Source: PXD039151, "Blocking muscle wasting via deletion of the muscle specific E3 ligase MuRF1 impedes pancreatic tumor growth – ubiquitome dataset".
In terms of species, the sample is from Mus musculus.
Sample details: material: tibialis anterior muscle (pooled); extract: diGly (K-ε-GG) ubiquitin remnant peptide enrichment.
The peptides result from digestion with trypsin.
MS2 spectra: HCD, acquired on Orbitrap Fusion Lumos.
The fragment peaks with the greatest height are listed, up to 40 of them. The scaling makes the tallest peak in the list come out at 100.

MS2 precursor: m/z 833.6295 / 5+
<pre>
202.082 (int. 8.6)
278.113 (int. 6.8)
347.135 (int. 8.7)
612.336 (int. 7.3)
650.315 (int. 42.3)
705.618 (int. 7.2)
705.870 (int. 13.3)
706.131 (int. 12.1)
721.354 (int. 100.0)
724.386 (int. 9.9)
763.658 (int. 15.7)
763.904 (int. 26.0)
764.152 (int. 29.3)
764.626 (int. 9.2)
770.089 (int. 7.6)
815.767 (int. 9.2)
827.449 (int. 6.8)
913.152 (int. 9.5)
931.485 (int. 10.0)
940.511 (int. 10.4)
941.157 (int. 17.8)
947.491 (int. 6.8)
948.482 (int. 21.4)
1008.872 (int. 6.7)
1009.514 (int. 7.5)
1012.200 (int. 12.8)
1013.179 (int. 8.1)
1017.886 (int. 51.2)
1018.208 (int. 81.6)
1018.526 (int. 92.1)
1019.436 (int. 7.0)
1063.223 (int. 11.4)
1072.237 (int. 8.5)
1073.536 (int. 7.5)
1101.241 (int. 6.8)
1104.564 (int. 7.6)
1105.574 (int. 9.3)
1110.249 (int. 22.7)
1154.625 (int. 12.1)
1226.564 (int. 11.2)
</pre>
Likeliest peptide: SNNFQKPKPTKGKAEAHFSLVHYAGTVDYNIAGW(diox)LDK
Reliability: long shot
Matched peaks:
650.315,y5
721.354,y6
948.482,y8
1226.564,y10
202.082,b2
1018.526,b28+++
347.135,int AGW(diox)